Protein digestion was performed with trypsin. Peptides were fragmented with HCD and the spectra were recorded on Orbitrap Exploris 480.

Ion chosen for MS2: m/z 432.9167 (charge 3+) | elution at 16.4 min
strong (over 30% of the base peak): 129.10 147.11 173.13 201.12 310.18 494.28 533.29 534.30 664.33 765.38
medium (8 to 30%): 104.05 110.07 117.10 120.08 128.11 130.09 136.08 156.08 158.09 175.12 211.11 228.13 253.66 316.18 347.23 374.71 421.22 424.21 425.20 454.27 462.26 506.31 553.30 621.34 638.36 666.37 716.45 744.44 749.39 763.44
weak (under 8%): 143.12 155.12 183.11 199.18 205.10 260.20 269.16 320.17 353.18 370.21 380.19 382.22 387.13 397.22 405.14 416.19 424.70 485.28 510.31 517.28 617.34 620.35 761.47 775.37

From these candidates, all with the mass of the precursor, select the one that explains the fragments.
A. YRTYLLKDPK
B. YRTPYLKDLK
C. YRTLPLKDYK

(C)

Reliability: confident
Peak assignments: 147.11 = y1, 310.18 = y2, 425.20 = y3, 553.30 = y4, 763.44 = y6, 382.22 = y6 2+, 320.17 = b2, 421.22 = b3, 534.30 = b4, 316.18 = b5 2+, 744.44 = b6, 494.28 = b8 2+, 129.10 = y1-H2O, 130.09 = y1-NH3, 517.28 = b4-NH3, 485.28 = b8-H2O 2+, 506.31 = a4, 716.45 = a6, 454.27 = int PLKD, 136.08 = imm. Y
Likely also present: VTMADSIK (2+), giving 201.12 = b2, 260.20 = y2, 347.23 = y3, 462.26 = y4, 533.29 = y5, 664.33 = y6, 765.38 = y7